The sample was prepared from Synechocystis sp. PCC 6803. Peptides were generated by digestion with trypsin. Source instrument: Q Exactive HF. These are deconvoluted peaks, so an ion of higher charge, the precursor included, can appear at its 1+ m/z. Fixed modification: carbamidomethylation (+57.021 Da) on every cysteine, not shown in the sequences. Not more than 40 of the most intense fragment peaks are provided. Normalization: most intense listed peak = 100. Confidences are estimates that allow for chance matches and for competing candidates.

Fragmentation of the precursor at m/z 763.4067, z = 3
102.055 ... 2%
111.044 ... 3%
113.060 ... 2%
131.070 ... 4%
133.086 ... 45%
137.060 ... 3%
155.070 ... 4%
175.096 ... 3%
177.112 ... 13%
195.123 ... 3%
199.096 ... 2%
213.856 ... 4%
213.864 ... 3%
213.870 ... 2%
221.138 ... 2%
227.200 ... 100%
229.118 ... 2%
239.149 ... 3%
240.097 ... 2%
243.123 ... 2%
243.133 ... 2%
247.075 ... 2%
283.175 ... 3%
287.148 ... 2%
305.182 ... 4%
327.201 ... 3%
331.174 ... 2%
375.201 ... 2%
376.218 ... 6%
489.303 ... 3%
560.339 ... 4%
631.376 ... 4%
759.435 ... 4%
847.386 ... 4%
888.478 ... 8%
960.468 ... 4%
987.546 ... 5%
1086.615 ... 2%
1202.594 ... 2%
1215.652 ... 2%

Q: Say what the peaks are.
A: 888.478: y9, 376.218: y4, 987.546: y10, 631.376: y7, 305.182: y3, 759.435: y8, 560.339: y6, 960.468: b9, 847.386: b8, 489.303: y5, 1086.615: y11, 1215.652: y12, 247.075: b2, 102.055: imm(E), 1202.594: b11

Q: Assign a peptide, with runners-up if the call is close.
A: MDSTLGLEIIEVVEQAAIASAK
Estimated confidence: confident, 99%